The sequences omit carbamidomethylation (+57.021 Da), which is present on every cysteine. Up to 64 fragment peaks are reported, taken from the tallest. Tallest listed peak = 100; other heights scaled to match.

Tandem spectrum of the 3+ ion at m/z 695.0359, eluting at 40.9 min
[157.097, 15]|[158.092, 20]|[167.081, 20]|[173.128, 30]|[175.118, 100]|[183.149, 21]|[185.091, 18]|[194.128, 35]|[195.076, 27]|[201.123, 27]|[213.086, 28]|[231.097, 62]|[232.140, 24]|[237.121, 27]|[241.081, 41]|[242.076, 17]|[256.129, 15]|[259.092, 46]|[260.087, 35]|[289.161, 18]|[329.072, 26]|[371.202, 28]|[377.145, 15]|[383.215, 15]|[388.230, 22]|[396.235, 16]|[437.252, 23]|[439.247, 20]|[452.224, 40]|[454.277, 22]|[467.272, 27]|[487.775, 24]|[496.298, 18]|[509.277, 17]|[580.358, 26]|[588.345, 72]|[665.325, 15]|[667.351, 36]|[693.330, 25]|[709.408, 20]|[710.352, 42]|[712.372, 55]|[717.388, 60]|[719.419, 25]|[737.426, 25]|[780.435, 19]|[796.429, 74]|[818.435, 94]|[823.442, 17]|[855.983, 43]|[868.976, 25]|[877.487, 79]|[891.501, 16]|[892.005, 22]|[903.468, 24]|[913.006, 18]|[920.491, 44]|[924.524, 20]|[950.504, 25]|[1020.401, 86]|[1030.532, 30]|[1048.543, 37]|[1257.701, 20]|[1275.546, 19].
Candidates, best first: no peptide assigned
Neutral mass: 2082.086 Da

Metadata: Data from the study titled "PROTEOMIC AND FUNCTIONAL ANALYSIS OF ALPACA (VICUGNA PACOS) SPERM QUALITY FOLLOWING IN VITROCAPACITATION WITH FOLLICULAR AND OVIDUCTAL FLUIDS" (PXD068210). The sample under study is from Vicugna pacos. The proteins had been digested by trypsin. Setup: Q Exactive, HCD.